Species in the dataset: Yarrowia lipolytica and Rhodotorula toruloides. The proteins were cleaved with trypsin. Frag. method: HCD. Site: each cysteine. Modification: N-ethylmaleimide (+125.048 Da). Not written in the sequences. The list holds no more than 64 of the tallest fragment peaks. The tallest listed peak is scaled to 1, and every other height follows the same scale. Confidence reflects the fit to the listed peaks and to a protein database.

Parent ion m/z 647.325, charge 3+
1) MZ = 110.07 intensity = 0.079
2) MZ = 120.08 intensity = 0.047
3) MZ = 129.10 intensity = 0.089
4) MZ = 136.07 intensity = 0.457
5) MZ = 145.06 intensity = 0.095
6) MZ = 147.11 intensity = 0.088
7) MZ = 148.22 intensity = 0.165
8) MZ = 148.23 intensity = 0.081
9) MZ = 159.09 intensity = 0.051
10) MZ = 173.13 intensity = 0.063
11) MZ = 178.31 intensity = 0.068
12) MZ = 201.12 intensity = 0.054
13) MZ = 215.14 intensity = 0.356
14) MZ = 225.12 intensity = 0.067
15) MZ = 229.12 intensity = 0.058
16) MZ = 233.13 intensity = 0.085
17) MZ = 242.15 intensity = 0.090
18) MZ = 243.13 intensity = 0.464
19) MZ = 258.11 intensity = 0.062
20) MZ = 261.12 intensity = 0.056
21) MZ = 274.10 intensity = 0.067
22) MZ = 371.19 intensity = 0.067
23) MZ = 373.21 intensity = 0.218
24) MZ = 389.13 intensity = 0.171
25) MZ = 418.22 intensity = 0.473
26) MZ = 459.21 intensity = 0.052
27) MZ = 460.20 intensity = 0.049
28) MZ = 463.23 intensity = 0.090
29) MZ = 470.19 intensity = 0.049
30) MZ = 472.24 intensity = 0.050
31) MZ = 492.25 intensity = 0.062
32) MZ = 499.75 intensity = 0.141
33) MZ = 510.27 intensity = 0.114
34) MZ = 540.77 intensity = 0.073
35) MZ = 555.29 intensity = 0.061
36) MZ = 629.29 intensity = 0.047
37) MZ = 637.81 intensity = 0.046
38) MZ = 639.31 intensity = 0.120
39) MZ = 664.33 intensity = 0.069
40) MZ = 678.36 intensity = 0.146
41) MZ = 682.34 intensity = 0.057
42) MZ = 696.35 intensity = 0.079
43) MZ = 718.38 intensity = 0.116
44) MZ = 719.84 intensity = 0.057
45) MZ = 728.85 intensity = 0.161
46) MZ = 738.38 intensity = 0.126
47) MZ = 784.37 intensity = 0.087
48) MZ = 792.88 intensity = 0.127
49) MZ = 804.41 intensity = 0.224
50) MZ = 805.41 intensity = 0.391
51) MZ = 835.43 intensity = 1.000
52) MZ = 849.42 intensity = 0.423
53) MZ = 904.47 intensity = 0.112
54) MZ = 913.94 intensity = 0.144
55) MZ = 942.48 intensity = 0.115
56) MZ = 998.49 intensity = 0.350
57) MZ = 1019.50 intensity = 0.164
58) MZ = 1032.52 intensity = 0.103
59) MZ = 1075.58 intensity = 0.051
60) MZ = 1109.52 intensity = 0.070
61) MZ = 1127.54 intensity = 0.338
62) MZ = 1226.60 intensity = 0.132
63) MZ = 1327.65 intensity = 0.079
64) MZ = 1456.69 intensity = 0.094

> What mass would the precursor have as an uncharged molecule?
Neutral mass = 3 × (m/z − 1.00728) = 1938.953 Da.

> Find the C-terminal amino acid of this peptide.
K, lysine.

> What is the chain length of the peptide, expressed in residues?
Peptide length = 16 residues.

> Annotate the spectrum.
110.07 immonium H, 129.10 y1-18, 136.07 immonium Y, 147.11 y1, 173.13 internal-TV-28, 201.12 internal-TV, 215.14 a2, 225.12 b2-18, 229.12 internal-VQ(+0.98), 233.13 internal-YP-28, 242.15 internal-LQ, 243.13 b2, 258.11 internal-QE, 261.12 internal-YP, 371.19 internal-ELQ, 373.21 y3, 418.22 y7^2, 459.21 internal-ETVQ(+0.98), 463.23 internal-PVEH, 472.24 internal-LQET, 492.25 y4-18, 499.75 y8^2, 510.27 y4, 639.31 y5, 664.33 y11^2, 696.35 b6-18, 728.85 y12^2, 738.38 y6, 784.37 y13-17^2, 792.88 y13^2, 835.43 y7, 849.42 y14^2, 913.94 y15^2, 942.48 b8, 998.49 y8, 1109.52 y9-18, 1127.54 y9, 1226.60 y10, 1327.65 y11, 1456.69 y12

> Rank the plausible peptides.
IELQETVQ(+0.98)YPVEHPEK
ID confidence: 99%

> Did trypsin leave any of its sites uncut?
There are none.

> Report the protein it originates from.
RHTO0S01e14246g1_1 (RHTO0S_01e14246g, A0A061AEV6, Rhodotorula toruloides), residues 489 to 504; the same sequence is also encoded elsewhere (other genes: 2).

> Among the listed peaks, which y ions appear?
y1, y3, y4, y5, y6, y7, y8, y9, y10, y11, y12, y13, y14 and y15.

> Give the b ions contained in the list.
b2 and b8.